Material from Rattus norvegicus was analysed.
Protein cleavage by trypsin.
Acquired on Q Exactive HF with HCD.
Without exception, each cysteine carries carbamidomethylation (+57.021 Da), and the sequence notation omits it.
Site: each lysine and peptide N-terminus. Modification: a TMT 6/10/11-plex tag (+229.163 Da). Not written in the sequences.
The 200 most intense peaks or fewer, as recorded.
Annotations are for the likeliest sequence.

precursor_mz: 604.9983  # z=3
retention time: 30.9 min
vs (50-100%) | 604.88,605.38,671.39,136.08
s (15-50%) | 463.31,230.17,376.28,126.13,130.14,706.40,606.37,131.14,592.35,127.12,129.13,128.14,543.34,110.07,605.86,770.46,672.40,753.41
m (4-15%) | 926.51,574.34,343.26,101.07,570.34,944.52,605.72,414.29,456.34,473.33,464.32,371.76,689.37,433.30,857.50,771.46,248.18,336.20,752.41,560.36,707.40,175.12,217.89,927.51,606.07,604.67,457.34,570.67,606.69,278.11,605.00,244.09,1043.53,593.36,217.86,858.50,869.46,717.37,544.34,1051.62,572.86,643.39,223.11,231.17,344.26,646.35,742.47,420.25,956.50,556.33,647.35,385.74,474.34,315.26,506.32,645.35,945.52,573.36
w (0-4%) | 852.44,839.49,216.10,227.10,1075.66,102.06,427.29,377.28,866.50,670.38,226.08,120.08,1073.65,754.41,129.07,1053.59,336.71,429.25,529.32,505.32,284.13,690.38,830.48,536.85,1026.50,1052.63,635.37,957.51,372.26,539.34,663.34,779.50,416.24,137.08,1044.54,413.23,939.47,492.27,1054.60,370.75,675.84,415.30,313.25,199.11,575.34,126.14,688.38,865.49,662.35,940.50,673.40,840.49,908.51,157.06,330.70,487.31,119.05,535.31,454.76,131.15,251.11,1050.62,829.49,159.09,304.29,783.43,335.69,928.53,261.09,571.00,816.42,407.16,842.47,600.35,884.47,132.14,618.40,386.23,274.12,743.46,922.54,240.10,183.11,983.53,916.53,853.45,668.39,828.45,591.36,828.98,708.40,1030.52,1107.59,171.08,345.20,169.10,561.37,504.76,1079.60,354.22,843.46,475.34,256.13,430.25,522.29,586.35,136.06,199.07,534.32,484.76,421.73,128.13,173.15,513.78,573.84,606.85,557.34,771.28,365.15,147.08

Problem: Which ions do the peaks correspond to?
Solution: 376.28 (y1) | 463.31 (y2) | 592.35 (y3) | 706.40 (y4) | 869.46 (y5) | 956.50 (y6) | 1043.53 (y7) | 343.26 (b1) | 414.29 (b2) | 543.34 (b3) | 671.39 (b4) | 770.46 (b5) | 857.50 (b6) | 944.52 (b7) | 1107.59 (b8) | 574.34 (y3-H2O) | 688.38 (y4-H2O) | 689.37 (y4-NH3) | 852.44 (y5-NH3) | 939.47 (y6-NH3) | 1026.50 (y7-NH3) | 839.49 (b6-H2O) | 926.51 (b7-H2O) | 315.26 (a1) | 742.47 (a5) | 829.49 (a6) | 916.53 (a7) | 1079.60 (a8) | 216.10 (internal-NE-CO) | 223.11 (internal-SY-CO) | 226.08 (internal-NE-H2O) | 244.09 (internal-NE) | 251.11 (internal-SY) | 278.11 (internal-YN) | 365.15 (internal-SYN) | 407.16 (internal-YNE) | 101.07 (immonium Q) | 102.06 (immonium E) | 136.08 (immonium Y) | 230.17 (intact tag) | 126.13 (reporter) | 127.12 (reporter) | 128.13 (reporter) | 128.14 (reporter) | 129.13 (reporter) | 130.14 (reporter) | 131.14 (reporter) | 131.15 (reporter) | 132.14 (reporter isotope) | 137.08 (immonium Y isotope) | 231.17 (intact tag isotope) | 344.26 (b1 isotope) | 377.28 (y1 isotope) | 415.30 (b2 isotope) | 464.32 (y2 isotope) | 575.34 (y3-H2O isotope) | 593.36 (y3 isotope) | 672.40 (b4 isotope) | 673.40 (b4 2nd isotope) | 690.38 (y4-NH3 isotope) | 707.40 (y4 isotope) | 708.40 (y4 2nd isotope) | 840.49 (b6-H2O isotope) | 853.45 (y5-NH3 isotope) | 858.50 (b6 isotope) | 945.52 (b7 isotope) | 957.51 (y6 isotope)

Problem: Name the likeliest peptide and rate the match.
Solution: LAEQVSSYNESK (very high)

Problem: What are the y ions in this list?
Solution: y1, y2, y3, y4, y5, y6 and y7.